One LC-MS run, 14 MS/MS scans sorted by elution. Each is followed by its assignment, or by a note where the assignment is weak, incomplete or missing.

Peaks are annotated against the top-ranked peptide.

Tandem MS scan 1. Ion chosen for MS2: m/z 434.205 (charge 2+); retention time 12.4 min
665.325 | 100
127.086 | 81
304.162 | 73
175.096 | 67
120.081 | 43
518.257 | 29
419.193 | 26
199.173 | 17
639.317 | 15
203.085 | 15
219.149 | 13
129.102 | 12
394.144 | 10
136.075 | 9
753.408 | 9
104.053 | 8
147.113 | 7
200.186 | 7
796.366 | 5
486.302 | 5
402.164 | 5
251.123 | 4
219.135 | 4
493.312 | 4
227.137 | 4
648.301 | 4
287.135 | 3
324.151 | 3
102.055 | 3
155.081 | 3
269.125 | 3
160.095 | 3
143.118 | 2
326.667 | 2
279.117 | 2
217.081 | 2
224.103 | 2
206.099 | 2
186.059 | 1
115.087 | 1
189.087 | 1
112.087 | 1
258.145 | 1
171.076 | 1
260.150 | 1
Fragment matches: {"y2": 304.162, "y3": 419.193, "y4": 518.257, "y5": 665.325, "y6": 796.366, "b2": 203.085, "y2-NH3": 287.135, "y3-NH3": 402.164, "y5-NH3": 648.301, "internal MF-CO": 251.123, "internal MF": 279.117, "Imm-E": 102.055, "Imm-M": 104.053, "Imm-R-NH3": 112.087, "Imm-F": 120.081}
Candidates:
1) AMFVDER 99%
Monoisotopic mass: 866.3956 Da

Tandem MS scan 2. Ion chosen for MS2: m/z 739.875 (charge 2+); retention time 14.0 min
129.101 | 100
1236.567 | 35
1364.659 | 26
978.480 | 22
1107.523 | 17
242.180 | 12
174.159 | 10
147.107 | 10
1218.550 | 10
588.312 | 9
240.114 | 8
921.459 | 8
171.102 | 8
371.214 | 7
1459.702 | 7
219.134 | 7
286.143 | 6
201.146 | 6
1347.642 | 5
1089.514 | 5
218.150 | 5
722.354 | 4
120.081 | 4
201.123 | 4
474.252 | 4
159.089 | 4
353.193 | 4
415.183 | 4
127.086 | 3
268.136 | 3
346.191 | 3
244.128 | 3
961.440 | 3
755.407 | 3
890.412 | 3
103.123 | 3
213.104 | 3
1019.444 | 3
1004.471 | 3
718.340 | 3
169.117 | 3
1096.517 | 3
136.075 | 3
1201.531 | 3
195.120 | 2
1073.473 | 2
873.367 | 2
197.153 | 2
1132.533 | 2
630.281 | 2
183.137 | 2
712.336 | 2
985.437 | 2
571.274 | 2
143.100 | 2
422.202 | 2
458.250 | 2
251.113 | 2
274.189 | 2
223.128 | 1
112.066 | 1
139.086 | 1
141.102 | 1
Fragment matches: {"y2": 218.150, "y5": 588.312, "y7": 921.459, "y8": 978.480, "y9": 1107.523, "y10": 1236.567, "y11": 1364.659, "b9": 1132.533, "y1-H2O": 129.101, "y2-NH3": 201.123, "y9-H2O": 1089.514, "y10-H2O": 1218.550, "y11-NH3": 1347.642, "Imm-F": 120.081}
Candidates:
1) IKEEGWFNQQAK at M+1 99%
Monoisotopic mass: 1476.7361 Da

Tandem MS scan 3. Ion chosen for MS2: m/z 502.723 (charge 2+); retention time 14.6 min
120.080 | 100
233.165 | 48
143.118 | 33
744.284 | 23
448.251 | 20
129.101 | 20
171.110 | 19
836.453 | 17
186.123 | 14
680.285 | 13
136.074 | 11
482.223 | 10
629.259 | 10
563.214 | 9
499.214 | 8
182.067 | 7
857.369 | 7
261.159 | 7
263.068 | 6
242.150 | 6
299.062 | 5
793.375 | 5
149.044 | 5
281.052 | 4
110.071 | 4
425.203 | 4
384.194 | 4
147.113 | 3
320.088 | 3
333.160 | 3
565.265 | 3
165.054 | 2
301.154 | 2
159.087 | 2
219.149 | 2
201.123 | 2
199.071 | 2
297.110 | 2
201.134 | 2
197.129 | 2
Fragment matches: {"y2": 297.110, "y3": 425.203, "y4": 482.223, "y5": 629.259, "y6": 744.284, "y7": 857.369, "b2": 261.159, "y5-CH4SO": 565.265, "y6-CH4SO": 680.285, "y7-CH4SO": 793.375, "a2": 233.165, "internal GK": 186.123, "internal DM[+15.9949]": 263.068, "internal DM[+15.9949]G": 320.088, "internal M[+15.9949]GK": 333.160, "Imm-F": 120.080, "Imm-Y": 136.074}
Candidates:
1) FLDM[+15.9949]GKDY 99%
Monoisotopic mass: 1003.4321 Da

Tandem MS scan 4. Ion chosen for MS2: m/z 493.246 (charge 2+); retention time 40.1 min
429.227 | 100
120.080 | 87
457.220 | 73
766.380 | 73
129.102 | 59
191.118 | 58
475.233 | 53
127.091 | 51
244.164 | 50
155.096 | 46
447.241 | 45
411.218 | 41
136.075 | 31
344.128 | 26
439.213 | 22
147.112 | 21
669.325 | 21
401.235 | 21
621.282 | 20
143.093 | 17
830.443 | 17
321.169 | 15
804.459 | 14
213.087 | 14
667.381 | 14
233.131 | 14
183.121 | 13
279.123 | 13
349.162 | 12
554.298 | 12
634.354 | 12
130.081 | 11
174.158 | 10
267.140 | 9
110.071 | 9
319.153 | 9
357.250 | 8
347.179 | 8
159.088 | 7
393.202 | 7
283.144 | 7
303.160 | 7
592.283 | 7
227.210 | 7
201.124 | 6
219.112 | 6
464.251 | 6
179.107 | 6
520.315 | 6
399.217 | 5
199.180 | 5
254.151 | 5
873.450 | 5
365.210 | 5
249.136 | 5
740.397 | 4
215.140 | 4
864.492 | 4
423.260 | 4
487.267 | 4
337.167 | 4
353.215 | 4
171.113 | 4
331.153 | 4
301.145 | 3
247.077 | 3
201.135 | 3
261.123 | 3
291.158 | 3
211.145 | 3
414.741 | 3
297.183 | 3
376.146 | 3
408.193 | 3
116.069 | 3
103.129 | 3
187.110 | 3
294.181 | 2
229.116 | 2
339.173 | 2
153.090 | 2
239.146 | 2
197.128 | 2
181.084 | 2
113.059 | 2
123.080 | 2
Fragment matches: {"y1": 147.112, "y3": 423.260, "y4": 554.298, "y5": 669.325, "y6": 766.380, "y7(2+)": 457.220, "b2": 219.112, "y1-H2O": 129.102, "a2": 191.118, "internal PDM": 344.128, "internal MLY": 408.193, "Imm-F": 120.080, "Imm-Y": 136.075}
Candidates:
1) AFPDMLYK at M+1 99%
Monoisotopic mass: 983.4786 Da

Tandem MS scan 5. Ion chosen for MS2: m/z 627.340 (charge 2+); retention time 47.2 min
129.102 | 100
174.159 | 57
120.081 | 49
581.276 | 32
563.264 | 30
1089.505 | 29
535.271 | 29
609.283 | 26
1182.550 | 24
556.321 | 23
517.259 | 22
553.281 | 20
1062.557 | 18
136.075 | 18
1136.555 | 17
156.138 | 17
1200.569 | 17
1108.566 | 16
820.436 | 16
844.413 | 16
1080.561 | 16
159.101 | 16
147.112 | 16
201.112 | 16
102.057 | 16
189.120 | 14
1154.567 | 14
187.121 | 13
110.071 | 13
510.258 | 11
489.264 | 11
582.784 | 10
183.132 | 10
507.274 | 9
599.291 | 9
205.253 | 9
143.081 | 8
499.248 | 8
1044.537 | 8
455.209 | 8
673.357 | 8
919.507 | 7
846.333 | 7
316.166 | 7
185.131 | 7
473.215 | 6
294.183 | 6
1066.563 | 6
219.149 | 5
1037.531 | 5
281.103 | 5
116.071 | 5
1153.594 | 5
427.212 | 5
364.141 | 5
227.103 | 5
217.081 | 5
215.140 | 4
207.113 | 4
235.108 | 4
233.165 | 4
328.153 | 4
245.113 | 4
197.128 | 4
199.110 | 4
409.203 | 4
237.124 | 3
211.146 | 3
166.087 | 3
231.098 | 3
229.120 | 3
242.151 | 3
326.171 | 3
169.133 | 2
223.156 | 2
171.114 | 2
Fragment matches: {"y1": 147.112, "y2": 294.183, "y5": 673.357, "y6": 820.436, "y7": 919.507, "y8": 1066.563, "y9": 1153.594, "y1-H2O": 129.102, "b3-H2O": 316.166, "Imm-H": 110.071, "Imm-F": 120.081}
Candidates:
1) VSFVFHEIFK at M+1 90%
Monoisotopic mass: 1251.6652 Da

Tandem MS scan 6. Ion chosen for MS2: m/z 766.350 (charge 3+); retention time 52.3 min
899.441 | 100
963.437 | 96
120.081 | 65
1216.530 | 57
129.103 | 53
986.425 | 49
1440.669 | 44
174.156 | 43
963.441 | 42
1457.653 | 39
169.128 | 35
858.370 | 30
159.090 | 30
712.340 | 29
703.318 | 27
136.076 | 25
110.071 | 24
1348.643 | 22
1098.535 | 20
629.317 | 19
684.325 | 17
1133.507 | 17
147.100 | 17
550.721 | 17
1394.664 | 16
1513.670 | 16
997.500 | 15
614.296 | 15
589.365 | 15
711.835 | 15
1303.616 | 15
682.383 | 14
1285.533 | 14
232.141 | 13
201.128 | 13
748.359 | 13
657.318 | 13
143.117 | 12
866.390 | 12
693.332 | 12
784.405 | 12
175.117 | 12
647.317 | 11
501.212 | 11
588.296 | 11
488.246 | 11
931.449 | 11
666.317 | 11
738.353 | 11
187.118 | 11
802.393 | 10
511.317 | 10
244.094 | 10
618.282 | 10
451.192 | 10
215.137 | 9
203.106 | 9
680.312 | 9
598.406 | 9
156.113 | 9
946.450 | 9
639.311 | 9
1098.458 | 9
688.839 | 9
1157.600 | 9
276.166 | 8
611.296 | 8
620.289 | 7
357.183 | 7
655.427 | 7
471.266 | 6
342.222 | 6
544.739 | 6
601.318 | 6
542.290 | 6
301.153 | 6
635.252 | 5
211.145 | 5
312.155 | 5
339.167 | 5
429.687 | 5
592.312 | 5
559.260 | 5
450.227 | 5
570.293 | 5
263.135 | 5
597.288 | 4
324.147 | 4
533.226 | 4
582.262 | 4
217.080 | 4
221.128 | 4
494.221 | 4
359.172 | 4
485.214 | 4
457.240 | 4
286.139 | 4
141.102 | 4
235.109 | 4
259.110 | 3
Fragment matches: {"y1": 175.117, "y7": 866.390, "y8": 963.437, "b2": 217.080, "b4": 501.212, "b5": 614.296, "b7": 858.370, "b7(2+)": 429.687, "b8": 986.425, "b9": 1133.507, "y3-NH3": 357.183, "y5-CH4SO": 588.296, "y6-CH4SO": 703.318, "y7-CH4SO": 802.393, "y8-CH4SO": 899.441, "b10-H2O": 1216.530, "internal PVD": 312.155, "Imm-H": 110.071, "Imm-F": 120.081}
Candidates:
1) DTFHLDEQFTVPVDM[+15.9949]MQAR at M+1 50%
2) DTFHLDEQFTVPVDMM[+15.9949]QAR at M+1 45%

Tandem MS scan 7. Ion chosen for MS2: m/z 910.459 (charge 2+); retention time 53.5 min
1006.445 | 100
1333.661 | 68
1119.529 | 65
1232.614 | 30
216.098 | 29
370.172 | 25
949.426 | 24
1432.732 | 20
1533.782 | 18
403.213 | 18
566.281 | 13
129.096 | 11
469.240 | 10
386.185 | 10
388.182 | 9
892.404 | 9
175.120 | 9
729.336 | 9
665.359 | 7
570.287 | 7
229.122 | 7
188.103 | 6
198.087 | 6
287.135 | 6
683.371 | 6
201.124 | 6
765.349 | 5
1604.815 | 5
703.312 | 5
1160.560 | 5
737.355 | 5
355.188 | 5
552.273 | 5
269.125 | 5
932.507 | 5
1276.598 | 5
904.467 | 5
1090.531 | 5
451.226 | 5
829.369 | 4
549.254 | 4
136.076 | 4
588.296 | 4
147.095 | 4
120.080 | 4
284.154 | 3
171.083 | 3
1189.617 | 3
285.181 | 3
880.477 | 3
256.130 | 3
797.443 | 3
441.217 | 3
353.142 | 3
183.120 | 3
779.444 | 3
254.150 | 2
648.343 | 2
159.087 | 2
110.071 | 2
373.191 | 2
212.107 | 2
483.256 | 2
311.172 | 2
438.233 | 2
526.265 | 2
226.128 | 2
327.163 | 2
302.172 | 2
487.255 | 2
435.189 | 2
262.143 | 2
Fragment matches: {"y1": 175.120, "y3": 403.213, "y4": 566.281, "y5": 729.336, "y6": 892.404, "y7": 949.426, "y8": 1006.445, "y9": 1119.529, "y10": 1232.614, "y11": 1333.661, "y12": 1432.732, "y13": 1533.782, "y14": 1604.815, "b2": 216.098, "b3": 287.135, "b4": 388.182, "b5": 487.255, "b6": 588.296, "y3-NH3": 386.185, "y4-NH3": 549.254, "b2-H2O": 198.087, "b3-H2O": 269.125, "b4-H2O": 370.172, "b5-H2O": 469.240, "b6-H2O": 570.287, "b7-H2O": 683.371, "b8-NH3": 797.443, "a2": 188.103, "internal TV": 201.124, "internal TVT": 302.172, "Imm-Y": 136.076}
Candidates:
1) NTATVTLLGGYYYPMR 99%
Monoisotopic mass: 1818.8975 Da

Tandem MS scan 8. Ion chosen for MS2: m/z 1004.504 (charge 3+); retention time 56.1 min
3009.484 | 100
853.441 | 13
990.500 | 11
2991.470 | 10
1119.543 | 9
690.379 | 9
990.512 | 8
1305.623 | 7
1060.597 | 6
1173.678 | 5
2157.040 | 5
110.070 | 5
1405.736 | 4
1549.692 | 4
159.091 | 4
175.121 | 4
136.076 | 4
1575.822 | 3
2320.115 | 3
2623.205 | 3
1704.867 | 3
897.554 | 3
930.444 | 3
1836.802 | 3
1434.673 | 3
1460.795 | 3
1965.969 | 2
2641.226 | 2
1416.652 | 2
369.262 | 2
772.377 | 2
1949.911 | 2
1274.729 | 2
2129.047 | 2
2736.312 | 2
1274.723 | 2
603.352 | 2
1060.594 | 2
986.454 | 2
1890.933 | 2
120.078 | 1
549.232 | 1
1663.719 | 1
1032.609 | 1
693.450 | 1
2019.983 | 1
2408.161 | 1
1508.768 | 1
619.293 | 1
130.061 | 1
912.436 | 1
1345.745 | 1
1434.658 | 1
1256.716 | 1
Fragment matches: {"y1": 175.121, "y5": 603.352, "y6": 690.379, "y7": 853.441, "y8": 990.500, "y9": 1119.543, "y10": 1305.623, "y11": 1434.658, "y12": 1549.692, "y15": 1836.802, "y16": 1949.911, "y22": 2641.226, "b3": 369.262, "b6": 693.450, "b9": 1060.594, "b10": 1173.678, "b11": 1274.723, "b12": 1345.745, "b13": 1460.795, "b14": 1575.822, "b15": 1704.867, "b16": 1890.933, "b17": 2019.983, "b18": 2157.040, "b19": 2320.115, "b22": 2623.205, "b23": 2736.312, "y11-H2O": 1416.652, "b11-H2O": 1256.716, "a18": 2129.047, "parent": 3009.484, "Imm-H": 110.070, "Imm-Y": 136.076, "Imm-W": 159.091}
Candidates:
1) LVRPQVFGYITADDEWEHYSSELVR at M+2 99%
Monoisotopic mass: 3008.4668 Da

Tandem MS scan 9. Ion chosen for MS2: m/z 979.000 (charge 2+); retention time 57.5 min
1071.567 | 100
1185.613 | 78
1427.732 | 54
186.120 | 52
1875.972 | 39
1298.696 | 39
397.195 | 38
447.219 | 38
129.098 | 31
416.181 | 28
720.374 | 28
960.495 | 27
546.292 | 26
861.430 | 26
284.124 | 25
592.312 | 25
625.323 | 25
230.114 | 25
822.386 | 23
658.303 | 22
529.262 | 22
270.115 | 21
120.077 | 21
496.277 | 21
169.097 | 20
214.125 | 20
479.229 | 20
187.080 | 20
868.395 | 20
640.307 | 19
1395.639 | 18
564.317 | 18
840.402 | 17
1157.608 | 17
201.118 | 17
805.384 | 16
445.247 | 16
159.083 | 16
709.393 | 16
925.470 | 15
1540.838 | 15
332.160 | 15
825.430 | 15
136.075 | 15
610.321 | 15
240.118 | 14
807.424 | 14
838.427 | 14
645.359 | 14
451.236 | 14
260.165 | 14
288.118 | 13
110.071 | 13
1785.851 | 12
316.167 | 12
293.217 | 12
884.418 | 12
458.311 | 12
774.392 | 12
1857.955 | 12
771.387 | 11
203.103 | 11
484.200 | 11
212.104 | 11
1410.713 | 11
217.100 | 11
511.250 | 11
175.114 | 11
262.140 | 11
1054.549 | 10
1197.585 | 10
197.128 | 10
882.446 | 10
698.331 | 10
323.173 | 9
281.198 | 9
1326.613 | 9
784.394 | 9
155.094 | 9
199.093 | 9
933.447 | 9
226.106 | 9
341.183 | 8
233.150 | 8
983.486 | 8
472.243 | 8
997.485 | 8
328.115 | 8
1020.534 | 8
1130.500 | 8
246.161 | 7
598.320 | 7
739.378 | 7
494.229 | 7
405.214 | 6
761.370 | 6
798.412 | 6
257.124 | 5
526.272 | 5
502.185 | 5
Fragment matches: {"y2": 262.140, "y4": 447.219, "y5": 546.292, "y6": 645.359, "y7": 774.392, "y8": 861.430, "y10": 1071.567, "y11": 1185.613, "y12": 1298.696, "y13": 1427.732, "y14": 1540.838, "b3": 288.118, "b4": 416.181, "b5": 529.262, "b6": 658.303, "b7": 771.387, "b13": 1410.713, "y10-NH3": 1054.549, "b5-H2O": 511.250, "b8-NH3": 868.395, "internal TQIE": 472.243}
Candidates:
1) DATQIEINPLSEVVGQDK at M+1 99%
Monoisotopic mass: 1954.9848 Da

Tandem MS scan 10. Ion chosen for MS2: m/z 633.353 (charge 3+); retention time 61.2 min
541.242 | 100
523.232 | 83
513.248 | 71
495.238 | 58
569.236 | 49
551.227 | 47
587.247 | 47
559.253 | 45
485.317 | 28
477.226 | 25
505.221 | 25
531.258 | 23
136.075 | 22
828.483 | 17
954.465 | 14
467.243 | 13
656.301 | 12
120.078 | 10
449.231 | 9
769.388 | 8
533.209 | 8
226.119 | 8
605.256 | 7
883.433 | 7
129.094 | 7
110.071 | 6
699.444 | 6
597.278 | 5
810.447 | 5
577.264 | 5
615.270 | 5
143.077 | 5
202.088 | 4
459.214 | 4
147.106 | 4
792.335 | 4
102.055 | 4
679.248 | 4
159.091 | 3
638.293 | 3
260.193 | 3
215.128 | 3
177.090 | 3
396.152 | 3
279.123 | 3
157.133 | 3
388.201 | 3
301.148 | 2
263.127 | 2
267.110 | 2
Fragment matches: {"y2": 260.193, "y4": 485.317, "y6": 699.444, "y7": 828.483, "b2": 267.110, "b3": 396.152, "b5": 656.301, "b6": 769.388, "b7": 883.433, "b8": 954.465, "b5-H2O": 638.293, "a1": 102.055, "Imm-H": 110.071, "Imm-F": 120.078}
Candidates:
1) EHEFLLNAIETIPQIK at M+3 90%
Monoisotopic mass: 1894.0200 Da

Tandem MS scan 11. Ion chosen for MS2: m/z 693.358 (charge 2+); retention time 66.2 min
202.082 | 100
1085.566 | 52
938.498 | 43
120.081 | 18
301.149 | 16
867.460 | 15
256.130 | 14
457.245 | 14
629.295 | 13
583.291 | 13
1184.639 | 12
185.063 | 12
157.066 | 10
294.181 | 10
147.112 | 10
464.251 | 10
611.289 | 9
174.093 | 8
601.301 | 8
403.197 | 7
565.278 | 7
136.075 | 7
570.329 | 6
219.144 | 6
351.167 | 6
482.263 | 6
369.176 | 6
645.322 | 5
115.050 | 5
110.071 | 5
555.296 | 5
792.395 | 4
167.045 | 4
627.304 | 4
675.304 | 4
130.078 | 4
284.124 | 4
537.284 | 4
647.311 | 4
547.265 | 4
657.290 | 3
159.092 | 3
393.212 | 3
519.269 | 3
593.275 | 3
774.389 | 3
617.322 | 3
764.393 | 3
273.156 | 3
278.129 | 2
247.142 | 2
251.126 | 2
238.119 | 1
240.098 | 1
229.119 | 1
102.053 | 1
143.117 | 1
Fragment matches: {"y1": 147.112, "y2": 294.181, "y3": 457.245, "y4": 570.329, "y7": 867.460, "y8": 938.498, "y9": 1085.566, "y10": 1184.639, "b2": 202.082, "b3": 301.149, "b3-NH3": 284.124, "a3": 273.156, "internal VF": 247.142, "internal AD[-18.0106]LS": 369.176, "Imm-F": 120.081, "Imm-Y": 136.075}
Candidates:
1) SNVFAD[-18.0106]LSLYFK 50%
2) SNVFADLS[-18.0106]LYFK 35%

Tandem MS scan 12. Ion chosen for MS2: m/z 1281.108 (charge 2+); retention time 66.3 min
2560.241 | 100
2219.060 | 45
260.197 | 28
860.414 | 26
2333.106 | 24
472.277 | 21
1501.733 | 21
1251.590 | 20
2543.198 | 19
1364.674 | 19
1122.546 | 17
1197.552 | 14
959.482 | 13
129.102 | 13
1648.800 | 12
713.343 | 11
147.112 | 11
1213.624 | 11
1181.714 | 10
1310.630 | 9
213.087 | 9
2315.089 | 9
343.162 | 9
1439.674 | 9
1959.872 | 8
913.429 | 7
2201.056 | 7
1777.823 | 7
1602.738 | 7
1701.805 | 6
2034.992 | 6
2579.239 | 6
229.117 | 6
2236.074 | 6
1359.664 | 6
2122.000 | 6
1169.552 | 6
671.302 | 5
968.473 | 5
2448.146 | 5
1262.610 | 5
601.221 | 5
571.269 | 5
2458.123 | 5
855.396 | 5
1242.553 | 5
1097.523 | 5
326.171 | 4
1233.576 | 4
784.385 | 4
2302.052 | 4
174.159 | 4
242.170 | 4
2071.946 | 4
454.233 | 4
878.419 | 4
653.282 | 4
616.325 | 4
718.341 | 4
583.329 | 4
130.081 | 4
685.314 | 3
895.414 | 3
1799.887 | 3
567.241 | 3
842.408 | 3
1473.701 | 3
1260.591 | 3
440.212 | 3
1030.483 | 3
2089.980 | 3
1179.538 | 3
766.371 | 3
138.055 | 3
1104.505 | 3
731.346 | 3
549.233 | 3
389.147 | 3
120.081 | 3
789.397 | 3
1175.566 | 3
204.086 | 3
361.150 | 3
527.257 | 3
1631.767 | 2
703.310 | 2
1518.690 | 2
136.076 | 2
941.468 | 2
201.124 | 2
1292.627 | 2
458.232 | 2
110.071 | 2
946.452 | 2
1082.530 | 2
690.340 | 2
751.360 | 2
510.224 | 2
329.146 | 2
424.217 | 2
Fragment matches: {"y1": 147.112, "y2": 260.197, "y4": 472.277, "y6": 616.325, "y7": 713.343, "y8": 860.414, "y9": 959.482, "y10": 1122.546, "y11": 1251.590, "y12": 1364.674, "y13": 1501.733, "y13(2+)": 751.360, "y14": 1648.800, "y15": 1777.823, "y18": 2034.992, "y19": 2122.000, "y20": 2219.060, "y21": 2333.106, "y22": 2448.146, "b2": 229.117, "b3": 343.162, "b4": 440.212, "b7": 671.302, "b8": 784.385, "b9": 913.429, "b11": 1197.552, "b12": 1310.630, "b13": 1439.674, "b14": 1602.738, "b15": 1701.805, "b19": 2089.980, "b21": 2302.052, "y1-H2O": 129.102, "y8-H2O": 842.408, "y9-H2O": 941.468, "y11-H2O": 1233.576, "y14-NH3": 1631.767, "y20-H2O": 2201.056, "y21-H2O": 2315.089, "b5-NH3": 510.224, "b6-NH3": 567.241, "b7-H2O": 653.282, "b8-H2O": 766.371, "b9-H2O": 895.414, "b11-H2O": 1179.538, "b12-H2O": 1292.627, "b19-H2O": 2071.946, "a2": 201.124, "a11": 1169.552, "internal PD": 213.087, "internal PDI": 326.171, "internal PSGS": 329.146, "internal FN[-17.0265]GS": 389.147, "internal PSGSLE": 571.269, "Imm-H": 110.071, "Imm-F": 120.081, "Imm-Y": 136.076}
Candidates:
1) LDNPSGSLEFHLEYVFN[-17.0265]GSPDIK 75%

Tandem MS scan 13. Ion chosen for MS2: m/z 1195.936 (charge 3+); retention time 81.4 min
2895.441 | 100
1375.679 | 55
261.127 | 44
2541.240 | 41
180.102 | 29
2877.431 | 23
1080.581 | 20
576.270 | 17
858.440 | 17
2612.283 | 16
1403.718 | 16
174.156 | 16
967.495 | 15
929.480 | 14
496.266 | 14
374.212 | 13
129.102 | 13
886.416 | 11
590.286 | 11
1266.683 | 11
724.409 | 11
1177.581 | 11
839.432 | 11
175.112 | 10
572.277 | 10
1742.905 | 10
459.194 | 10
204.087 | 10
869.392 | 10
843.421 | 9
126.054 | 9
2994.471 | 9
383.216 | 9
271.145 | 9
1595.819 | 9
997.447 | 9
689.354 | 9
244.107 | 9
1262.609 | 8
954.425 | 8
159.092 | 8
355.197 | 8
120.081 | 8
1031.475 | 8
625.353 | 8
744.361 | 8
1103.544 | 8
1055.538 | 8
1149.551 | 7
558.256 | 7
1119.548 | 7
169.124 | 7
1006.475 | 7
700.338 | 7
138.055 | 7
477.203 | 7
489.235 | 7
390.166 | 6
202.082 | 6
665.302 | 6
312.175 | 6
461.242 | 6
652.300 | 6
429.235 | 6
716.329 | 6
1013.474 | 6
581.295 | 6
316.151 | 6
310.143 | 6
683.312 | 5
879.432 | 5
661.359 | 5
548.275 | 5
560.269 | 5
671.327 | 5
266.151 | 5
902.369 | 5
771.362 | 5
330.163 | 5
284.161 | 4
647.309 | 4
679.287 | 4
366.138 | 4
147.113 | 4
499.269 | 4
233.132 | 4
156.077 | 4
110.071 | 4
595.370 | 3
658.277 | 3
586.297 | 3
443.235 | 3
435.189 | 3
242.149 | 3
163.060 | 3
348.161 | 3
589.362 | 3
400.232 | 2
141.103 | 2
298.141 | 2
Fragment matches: {"y2": 312.175, "y3": 383.216, "y5": 595.370, "y6": 724.409, "y7": 839.432, "y8": 967.495, "y9": 1080.581, "y11": 1266.683, "y14": 1595.819, "y15": 1742.905, "y21": 2541.240, "y22": 2612.283, "y25": 2895.441, "y26": 2994.471, "b2": 261.127, "b3": 374.212, "b4": 461.242, "b5": 590.286, "b6": 689.354, "y19-NH3(2+)": 1149.551, "y21-NH3(2+)": 1262.609, "y25-H2O": 2877.431, "b4-H2O": 443.235, "b5-H2O": 572.277, "b6-CH4SO": 625.353, "a2": 233.132, "a6": 661.359, "internal LQ": 242.149, "internal VPS-H2O": 266.151, "internal VPS": 284.161, "internal APE": 298.141, "internal SEV": 316.151, "internal M[+15.9949]IS": 348.161, "internal PSVA": 355.197, "internal PEY": 390.166, "internal ISEV": 429.235, "internal M[+15.9949]ISE": 477.203, "internal PEYV": 489.235, "internal PSVAPE": 581.295, "internal PEYVY": 652.300, "Imm-H": 110.071, "Imm-F": 120.081}
Candidates:
1) IM[+15.9949]ISEVPSVAPEYVYFFNNTSVLQDEVLAHR at M+2 90%
2) IM[+15.9949]ISEVPSVAPEYVYFFNNTSVIQDEVLAHR at M+2 10%
Monoisotopic mass: 3582.7705 Da

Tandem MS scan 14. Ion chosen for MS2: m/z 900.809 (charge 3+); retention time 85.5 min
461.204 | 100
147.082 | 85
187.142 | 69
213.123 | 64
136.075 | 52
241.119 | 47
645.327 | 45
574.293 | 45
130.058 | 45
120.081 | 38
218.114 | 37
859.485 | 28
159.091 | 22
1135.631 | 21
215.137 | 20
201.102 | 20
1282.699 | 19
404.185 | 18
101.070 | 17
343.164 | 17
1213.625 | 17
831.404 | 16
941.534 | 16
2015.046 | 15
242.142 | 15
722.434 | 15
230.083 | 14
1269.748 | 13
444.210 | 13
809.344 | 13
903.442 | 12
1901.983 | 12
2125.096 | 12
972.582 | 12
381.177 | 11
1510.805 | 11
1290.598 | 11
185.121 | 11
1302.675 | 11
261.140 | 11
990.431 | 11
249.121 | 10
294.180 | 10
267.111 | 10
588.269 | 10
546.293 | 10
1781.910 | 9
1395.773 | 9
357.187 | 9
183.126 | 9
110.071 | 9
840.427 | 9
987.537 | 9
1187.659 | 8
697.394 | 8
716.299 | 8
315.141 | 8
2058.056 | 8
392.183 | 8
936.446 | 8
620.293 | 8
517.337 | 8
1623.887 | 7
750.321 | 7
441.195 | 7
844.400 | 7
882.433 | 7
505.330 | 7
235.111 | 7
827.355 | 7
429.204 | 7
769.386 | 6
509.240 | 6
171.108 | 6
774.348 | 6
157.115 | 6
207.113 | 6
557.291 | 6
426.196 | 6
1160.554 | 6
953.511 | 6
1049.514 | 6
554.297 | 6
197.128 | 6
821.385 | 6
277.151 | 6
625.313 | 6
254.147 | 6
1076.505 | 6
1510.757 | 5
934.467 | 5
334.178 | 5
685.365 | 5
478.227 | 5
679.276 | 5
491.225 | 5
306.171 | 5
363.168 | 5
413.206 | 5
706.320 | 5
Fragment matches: {"y2": 294.180, "y6": 722.434, "y7": 859.485, "y8": 972.582, "y9": 1135.631, "y10": 1282.699, "y11": 1395.773, "y12": 1510.805, "y13": 1623.887, "y15": 1901.983, "y16": 2015.046, "b2": 215.137, "b4": 444.210, "b5": 557.291, "b6": 685.365, "b9": 1076.505, "b17": 2125.096, "y2-NH3": 277.151, "b2-H2O": 197.128, "b4-H2O": 426.196, "a2": 187.142, "internal LND": 343.164, "internal LDY": 392.183, "Imm-Q": 101.070, "Imm-H": 110.071, "Imm-F": 120.081, "Imm-Y": 136.075}
Candidates:
1) TLNDLQLDYLDLFYIHFPLAFK at M+1 99%
Monoisotopic mass: 2698.4047 Da

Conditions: Digested with trypsin.